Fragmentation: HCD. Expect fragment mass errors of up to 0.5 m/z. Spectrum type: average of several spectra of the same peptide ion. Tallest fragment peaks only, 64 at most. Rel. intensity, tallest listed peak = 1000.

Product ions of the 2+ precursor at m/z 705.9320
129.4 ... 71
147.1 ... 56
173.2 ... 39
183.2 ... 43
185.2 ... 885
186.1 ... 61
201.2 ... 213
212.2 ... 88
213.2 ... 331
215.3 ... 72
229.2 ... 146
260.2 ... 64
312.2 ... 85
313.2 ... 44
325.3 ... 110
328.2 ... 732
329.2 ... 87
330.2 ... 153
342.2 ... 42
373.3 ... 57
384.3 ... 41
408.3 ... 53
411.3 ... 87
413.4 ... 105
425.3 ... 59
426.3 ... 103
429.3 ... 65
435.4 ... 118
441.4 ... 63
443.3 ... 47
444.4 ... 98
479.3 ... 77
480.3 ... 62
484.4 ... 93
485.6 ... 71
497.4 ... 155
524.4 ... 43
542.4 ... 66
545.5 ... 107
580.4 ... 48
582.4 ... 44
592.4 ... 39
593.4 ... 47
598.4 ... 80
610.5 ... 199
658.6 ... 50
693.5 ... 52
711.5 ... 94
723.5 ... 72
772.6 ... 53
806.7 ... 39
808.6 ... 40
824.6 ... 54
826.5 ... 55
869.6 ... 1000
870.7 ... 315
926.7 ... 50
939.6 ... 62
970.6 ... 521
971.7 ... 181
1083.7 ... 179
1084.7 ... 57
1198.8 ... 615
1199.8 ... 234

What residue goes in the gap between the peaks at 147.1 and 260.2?
Gap of 113.1 observed, consistent with residue mass 113.1 for leucine or isoleucine (L/I).

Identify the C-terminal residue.
Lysine, symbol K.

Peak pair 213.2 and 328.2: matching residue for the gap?
Spacing 115.0 -> aspartate (D), residue mass 115.0.

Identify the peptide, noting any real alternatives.
VIDITPNLTAILK
Probability: 99%

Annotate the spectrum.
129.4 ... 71 unassigned
147.1 ... 56 y1
173.2 ... 39 unassigned
183.2 ... 43 unassigned
185.2 ... 885 a2
186.1 ... 61 unassigned
201.2 ... 213 unassigned
212.2 ... 88 unassigned
213.2 ... 331 b2
215.3 ... 72 unassigned
229.2 ... 146 unassigned
260.2 ... 64 y2
312.2 ... 85 unassigned
313.2 ... 44 unassigned
325.3 ... 110 unassigned
328.2 ... 732 b3
329.2 ... 87 unassigned
330.2 ... 153 y6²⁺
342.2 ... 42 unassigned
373.3 ... 57 y3
384.3 ... 41 unassigned
408.3 ... 53 unassigned
411.3 ... 87 unassigned
413.4 ... 105 a4
425.3 ... 59 unassigned
426.3 ... 103 y4-H2O
429.3 ... 65 unassigned
435.4 ... 118 y8²⁺
441.4 ... 63 b4
443.3 ... 47 unassigned
444.4 ... 98 y4
479.3 ... 77 unassigned
480.3 ... 62 unassigned
484.4 ... 93 unassigned
485.6 ... 71 unassigned
497.4 ... 155 unassigned
524.4 ... 43 b5-H2O
542.4 ... 66 b5
545.5 ... 107 y5
580.4 ... 48 unassigned
582.4 ... 44 unassigned
592.4 ... 39 unassigned
593.4 ... 47 unassigned
598.4 ... 80 unassigned
610.5 ... 199 unassigned
658.6 ... 50 y6
693.5 ... 52 unassigned
711.5 ... 94 unassigned
723.5 ... 72 unassigned
772.6 ... 53 y7
806.7 ... 39 unassigned
808.6 ... 40 unassigned
824.6 ... 54 unassigned
826.5 ... 55 unassigned
869.6 ... 1000 y8
870.7 ... 315 y8 M+1
926.7 ... 50 unassigned
939.6 ... 62 a9
970.6 ... 521 y9
971.7 ... 181 y9 M+1
1083.7 ... 179 y10
1084.7 ... 57 y10 M+1
1198.8 ... 615 y11
1199.8 ... 234 y11 M+1